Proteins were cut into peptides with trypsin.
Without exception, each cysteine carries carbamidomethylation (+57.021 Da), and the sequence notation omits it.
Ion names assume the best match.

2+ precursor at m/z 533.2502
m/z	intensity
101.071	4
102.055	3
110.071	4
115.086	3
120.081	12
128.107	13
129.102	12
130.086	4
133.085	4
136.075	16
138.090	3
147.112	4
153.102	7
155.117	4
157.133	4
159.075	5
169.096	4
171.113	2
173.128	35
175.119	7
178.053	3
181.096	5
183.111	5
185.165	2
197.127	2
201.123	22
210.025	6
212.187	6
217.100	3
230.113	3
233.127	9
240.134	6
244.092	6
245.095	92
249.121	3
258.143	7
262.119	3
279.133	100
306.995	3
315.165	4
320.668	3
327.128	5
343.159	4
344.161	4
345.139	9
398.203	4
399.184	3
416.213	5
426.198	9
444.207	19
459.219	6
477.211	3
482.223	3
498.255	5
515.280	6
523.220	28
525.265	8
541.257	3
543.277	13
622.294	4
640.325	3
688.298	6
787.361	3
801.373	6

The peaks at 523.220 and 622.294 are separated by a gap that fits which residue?
Gap: 99.074 | Match: valine (V) | Residue mass: 99.068

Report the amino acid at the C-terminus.
Y, that is, tyrosine.

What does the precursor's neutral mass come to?
That works out to 1064.486 Da: (m/z − 1.00728) × 2.

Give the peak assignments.
| m/z | ion |
|---|---|
| 279.133 | y2 |
| 523.220 | y4 |
| 622.294 | y5 |
| 201.123 | b2 |
| 258.143 | b3 |
| 444.207 | b5 |
| 543.277 | b6 |
| 640.325 | b7 |
| 787.361 | b8 |
| 459.219 | y4-CH4SO |
| 801.373 | y8-CH4SO |
| 183.111 | b2-H2O |
| 240.134 | b3-H2O |
| 426.198 | b5-H2O |
| 525.265 | b6-H2O |
| 173.128 | a2 |
| 416.213 | a5 |
| 515.280 | a6 |
| 159.075 | TG internal |
| 197.127 | VP internal |
| 217.100 | PM[Oxidation]-CO internal |
| 230.113 | TGA internal |
| 244.092 | GAD internal |
| 245.095 | PM[Oxidation] internal |
| 343.159 | GADV internal |
| 344.161 | VPM[Oxidation] internal |
| 345.139 | TGAD internal |
| 136.075 | imm(Y) |

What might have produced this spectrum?
VTGADVPM[Oxidation]PY
Estimated confidence: very high
Close rivals: none found